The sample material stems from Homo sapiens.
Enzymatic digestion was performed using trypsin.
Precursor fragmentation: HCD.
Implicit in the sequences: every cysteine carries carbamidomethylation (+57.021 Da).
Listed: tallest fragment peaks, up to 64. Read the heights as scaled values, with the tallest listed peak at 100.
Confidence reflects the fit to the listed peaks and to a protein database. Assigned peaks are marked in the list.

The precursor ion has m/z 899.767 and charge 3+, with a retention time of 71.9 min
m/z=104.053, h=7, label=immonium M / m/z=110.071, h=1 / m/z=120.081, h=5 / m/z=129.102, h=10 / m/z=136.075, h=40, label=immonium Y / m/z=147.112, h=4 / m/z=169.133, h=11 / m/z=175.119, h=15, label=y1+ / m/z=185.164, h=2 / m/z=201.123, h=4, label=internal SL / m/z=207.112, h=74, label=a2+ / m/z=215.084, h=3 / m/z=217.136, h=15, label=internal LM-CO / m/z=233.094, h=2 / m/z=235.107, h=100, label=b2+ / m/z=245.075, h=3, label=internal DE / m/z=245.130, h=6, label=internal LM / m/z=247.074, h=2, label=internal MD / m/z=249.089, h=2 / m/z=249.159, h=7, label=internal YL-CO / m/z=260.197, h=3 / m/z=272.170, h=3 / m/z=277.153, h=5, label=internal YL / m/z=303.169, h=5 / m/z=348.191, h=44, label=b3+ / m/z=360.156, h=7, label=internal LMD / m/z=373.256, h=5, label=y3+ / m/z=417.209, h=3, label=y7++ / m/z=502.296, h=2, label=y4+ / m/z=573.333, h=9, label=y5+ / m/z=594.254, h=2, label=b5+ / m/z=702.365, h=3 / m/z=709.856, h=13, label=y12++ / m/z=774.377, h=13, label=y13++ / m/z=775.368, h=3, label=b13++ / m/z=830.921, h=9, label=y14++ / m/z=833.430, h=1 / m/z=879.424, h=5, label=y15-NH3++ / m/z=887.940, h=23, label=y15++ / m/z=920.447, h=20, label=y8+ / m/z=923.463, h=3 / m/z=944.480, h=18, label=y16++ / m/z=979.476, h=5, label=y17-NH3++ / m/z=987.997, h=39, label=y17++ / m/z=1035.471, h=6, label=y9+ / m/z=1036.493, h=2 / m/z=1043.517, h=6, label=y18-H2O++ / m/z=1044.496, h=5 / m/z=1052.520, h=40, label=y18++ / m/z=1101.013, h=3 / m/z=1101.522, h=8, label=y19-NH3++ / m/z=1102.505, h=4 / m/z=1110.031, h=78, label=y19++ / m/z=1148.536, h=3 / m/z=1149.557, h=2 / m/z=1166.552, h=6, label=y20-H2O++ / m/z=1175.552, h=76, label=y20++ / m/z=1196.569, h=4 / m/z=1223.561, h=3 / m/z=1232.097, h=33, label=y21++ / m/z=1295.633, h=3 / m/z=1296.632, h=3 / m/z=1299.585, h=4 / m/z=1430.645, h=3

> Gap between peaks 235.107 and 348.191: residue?
gap=113.084; residue=leucine or isoleucine (L/I); residue mass=113.084

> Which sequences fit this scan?
AYLMDESLNLENRLDSMEAEVVR [high]

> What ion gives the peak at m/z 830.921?
What appears at m/z 830.921 is y14++, namely the last 14 residues (LENRLDSMEAEVVR), charge 2+.

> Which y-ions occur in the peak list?
y1, y3, y4, y5, y7, y8, y9, y12, y13, y14, y15, y16, y17, y18, y19, y20 and y21.